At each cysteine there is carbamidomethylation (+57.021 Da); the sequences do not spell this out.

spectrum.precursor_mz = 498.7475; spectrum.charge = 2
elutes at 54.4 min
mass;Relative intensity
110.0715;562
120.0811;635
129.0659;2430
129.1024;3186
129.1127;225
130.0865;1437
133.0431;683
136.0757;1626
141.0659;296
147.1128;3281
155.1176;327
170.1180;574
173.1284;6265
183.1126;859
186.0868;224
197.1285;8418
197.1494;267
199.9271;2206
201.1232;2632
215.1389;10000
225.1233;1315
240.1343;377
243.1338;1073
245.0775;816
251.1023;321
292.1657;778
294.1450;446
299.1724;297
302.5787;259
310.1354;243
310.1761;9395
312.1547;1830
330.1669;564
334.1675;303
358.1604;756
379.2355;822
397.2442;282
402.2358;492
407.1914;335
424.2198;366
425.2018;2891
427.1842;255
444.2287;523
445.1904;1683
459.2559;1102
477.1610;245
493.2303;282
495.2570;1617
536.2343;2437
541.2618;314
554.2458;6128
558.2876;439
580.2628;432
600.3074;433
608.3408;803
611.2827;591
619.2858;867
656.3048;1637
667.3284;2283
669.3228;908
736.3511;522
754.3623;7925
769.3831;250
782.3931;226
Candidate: EISLEDYK, 99%
Mods: none
Calculated mass: 995.4811 Da
Mass error: -0.7 ppm
Bonds covered: 6 of 7
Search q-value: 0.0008
Protein match: thioredoxin-dependent peroxiredoxin (GEV33_009114, A0A8J6LHL4)
Location: 25-32
Measured neutral mass: 995.480 Da
Annotation:
ion	m/z
y(1)-H2O	129.1024
y(1)-NH3	130.0865
immonium Y	136.0757
y(1)	147.1128
internal IS-CO	173.1284
internal IS-H2O	183.1126
internal IS	201.1232
a(2)	215.1389
b(2)-H2O	225.1233
b(2)	243.1338
internal ED	245.0775
y(2)-H2O	292.1657
y(2)	310.1761
b(3)-H2O	312.1547
b(3)	330.1669
y(5)++	334.1675
internal LED	358.1604
y(3)-H2O	407.1914
y(3)	425.2018
internal SLED	445.1904
y(4)-H2O	536.2343
y(4)	554.2458
y(5)	667.3284
y(6)-H2O	736.3511
y(6)	754.3623

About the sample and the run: The sample originates from Tenebrio molitor. Sample details: material: ovary; time: 1 days post-eclosion. The sample was digested using trypsin. The instrument in this experiment was Q Exactive HF; ions were fragmented by HCD.